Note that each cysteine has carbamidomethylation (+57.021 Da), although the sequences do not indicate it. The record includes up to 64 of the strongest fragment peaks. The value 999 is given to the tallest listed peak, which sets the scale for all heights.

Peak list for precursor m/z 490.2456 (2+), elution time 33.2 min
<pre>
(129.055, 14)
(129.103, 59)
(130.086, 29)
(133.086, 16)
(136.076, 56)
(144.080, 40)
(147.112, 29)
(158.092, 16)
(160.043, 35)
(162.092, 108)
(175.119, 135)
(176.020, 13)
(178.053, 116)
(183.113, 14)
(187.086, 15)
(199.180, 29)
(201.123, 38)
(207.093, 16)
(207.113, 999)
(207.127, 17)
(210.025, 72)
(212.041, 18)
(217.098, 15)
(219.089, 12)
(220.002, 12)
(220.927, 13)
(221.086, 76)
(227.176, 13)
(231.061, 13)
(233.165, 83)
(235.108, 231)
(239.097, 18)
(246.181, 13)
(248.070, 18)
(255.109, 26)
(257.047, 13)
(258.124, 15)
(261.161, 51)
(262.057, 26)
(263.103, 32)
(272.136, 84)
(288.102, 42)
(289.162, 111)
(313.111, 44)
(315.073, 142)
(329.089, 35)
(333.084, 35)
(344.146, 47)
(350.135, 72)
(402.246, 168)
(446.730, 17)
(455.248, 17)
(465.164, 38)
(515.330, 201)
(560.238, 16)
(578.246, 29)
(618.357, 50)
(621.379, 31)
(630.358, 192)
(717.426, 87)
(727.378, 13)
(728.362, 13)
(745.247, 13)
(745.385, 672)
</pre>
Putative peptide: SFDDLINR - confident, 99%
Mods: none; Monoisotopic mass: 978.4771 Da; Mass error: -0.4 ppm; Backbone bonds with an ion: 7 of 7; Source protein: Nuclear pore complex protein nup54 (nup54, Q55BX5); Location: 270-277; Neutral mass: 978.477 Da
Ion assignments:
- 158.092: y1-NH3
- 175.119: y1
- 199.180: int(LI-CO)
- 207.113: a2
- 217.098: b2-H2O
- 227.176: int(LI)
- 231.061: int(DD)
- 235.108: b2
- 263.103: int(FD)
- 272.136: y2-NH3
- 289.162: y2
- 344.146: int(DDL)
- 350.135: b3
- 402.246: y3
- 446.730: y7^2+
- 465.164: b4
- 515.330: y4
- 560.238: b5-H2O
- 578.246: b5
- 630.358: y5
- 727.378: y6-H2O
- 728.362: y6-NH3
- 745.385: y6

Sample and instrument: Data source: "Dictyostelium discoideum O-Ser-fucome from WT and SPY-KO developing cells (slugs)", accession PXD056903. Species of origin: Dictyostelium discoideum. Experimental condition: strain: AX3; genotype: wild type; treatment: immunoprecipitation with anti-O-Ser-fucose antibody; extract: anti-FOS immunoprecipitate. Proteins were subjected to digestion with trypsin. MS2 spectra: HCD, acquired on Q Exactive Plus.